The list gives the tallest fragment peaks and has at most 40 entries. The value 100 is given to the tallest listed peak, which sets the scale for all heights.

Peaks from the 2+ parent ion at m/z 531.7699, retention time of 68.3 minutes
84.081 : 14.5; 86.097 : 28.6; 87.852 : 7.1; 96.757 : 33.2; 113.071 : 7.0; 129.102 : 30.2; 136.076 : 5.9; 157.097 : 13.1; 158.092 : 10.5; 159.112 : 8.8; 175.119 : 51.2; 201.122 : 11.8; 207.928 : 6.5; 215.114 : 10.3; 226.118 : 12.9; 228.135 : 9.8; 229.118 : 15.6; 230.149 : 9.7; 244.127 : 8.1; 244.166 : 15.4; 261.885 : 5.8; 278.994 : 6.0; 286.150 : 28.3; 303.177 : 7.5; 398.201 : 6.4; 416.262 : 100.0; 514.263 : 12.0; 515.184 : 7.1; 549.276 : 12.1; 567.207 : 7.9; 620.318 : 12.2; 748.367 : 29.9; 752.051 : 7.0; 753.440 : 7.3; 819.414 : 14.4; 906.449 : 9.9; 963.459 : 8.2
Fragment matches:
175.119  y(1)
549.276  y(4)
620.318  y(5)
748.367  y(7)
819.414  y(8)
906.449  y(9)
963.459  y(10)
157.097  b(2)
244.127  b(3)
514.263  b(7)
158.092  y(1)-NH3
226.118  b(3)-H2O
129.102  a(2)
Ranked matches:
  VGSAGAATSWR, probability 0.99
PTMs: none
Bonds covered: 7 of 10
Precursor neutral mass: 1061.525 Da

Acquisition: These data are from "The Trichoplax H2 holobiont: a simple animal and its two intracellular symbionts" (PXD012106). Origin (species): Trichoplax sp. H2. Sample conditions: material: whole animals. Enzyme: trypsin. Instrument: Q Exactive, HCD.